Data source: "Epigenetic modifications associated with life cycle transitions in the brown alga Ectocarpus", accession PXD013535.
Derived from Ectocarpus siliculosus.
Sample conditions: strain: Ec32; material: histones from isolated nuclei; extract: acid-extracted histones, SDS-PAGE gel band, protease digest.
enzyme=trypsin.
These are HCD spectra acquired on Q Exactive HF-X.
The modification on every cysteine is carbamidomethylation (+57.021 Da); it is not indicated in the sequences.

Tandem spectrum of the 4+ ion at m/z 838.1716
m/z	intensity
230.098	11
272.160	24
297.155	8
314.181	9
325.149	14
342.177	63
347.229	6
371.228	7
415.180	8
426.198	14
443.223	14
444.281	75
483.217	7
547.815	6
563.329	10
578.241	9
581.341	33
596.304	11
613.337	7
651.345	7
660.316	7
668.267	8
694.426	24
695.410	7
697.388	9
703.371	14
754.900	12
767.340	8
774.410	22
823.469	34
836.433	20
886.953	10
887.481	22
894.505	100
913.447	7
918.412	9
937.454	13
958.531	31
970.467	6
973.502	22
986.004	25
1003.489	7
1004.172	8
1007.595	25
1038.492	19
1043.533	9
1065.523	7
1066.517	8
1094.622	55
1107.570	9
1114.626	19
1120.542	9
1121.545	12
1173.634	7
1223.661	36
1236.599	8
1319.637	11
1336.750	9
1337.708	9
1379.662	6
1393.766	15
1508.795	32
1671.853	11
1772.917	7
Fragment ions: 272.160: int. ITG; 314.181: a3; 325.149: b3-NH3; 342.177: b3; 347.229: y3; 371.228: int. TGLV; 415.180: int. DGLE; 426.198: b4-NH3; 443.223: b4; 444.281: y4; 483.217: b5-NH3; 547.815: y10^2; 563.329: y5-H2O; 581.341: y5; 596.304: b6-NH3; 613.337: b6; 694.426: y6; 697.388: y13^2; 754.900: y14^2; 823.469: y7; 836.433: y15^2; 886.953: y16^2; 894.505: y8; 986.004: y18^2; 1007.595: y9; 1094.622: y10; 1223.661: y11; 1319.637: y23^2; 1336.750: y12; 1379.662: b12; 1393.766: y13; 1508.795: y14; 1671.853: y15; 1772.917: y16
Top candidate: NNITGLVDYM(+15.99)KNPTTYDGLESIAEIHPSIK
Confidence: 0.99
Not ruled out: nothing close
PTMs: oxidation on M10 | Bonds covered: 19 of 29 | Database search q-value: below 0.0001 | Source protein: Photosystem II extrinsic protein V (psbV, D1J771) | Protein positions: 91-120